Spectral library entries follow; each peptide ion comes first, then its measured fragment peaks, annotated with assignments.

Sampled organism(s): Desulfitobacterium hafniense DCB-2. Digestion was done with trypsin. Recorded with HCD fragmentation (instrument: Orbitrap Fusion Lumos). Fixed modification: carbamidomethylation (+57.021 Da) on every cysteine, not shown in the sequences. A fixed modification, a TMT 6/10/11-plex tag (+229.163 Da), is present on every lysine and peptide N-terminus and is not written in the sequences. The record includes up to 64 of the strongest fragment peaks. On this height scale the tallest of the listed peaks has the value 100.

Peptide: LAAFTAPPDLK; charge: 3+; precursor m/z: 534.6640
120.0815(18) <F immonium>; 141.1031(3) <internal AP-CO>; 167.1189(2) <internal PP-CO>; 169.0982(1) <internal AP>;
176.1607(2); 178.2510(1); 185.0932(6) <internal PD-CO>; 188.1608(1);
195.1140(2) <internal PP>; 213.0883(16) <internal PD>; 230.1716(26) <cleaved tag>; 231.1143(6);
302.1519(2); 310.1418(8) <internal PPD>; 315.2616(8) <a1>; 326.1732(3) <internal PDL>;
342.2207(2) <y4-H2O^2>; 343.2568(19) <b1>; 344.2258(2); 350.7243(1);
351.2260(41) <y4^2>; 358.2233(10); 367.2289(1); 376.2786(32) <y1>;
379.7446(1); 386.2994(4) <a2>; 390.7474(1) <y5-H2O^2>; 395.2314(2);
399.2513(1); 399.7527(70) <y5^2>; 414.2945(33) <b2>; 423.2267(2) <internal PPDL>;
441.2374(2); 457.3371(6) <a3>; 484.3296(1); 485.3323(73) <b3>;
488.3607(2); 489.3635(64) <y2>; 543.3170(1); 544.3176(2);
547.3251(1); 586.3807(2) <y3-H2O>; 604.3925(47) <y3>; 614.3753(1);
632.4016(53) <b4>; 640.3707(2); 641.3708(2); 644.3793(1);
683.4342(2) <y4-H2O>; 689.4232(15); 689.4611(3); 700.4416(2);
701.4444(100) <y4>; 705.4548(11) <a5>; 715.4391(48) <b5-H2O>; 729.4395(1);
732.4623(3); 733.4498(58) <b5>; 758.4810(2); 760.4610(5);
776.4919(8) <a6>; 786.4765(15) <b6-H2O>; 798.4977(27) <y5>; 804.4872(27) <b6>
Assignment confidence: very high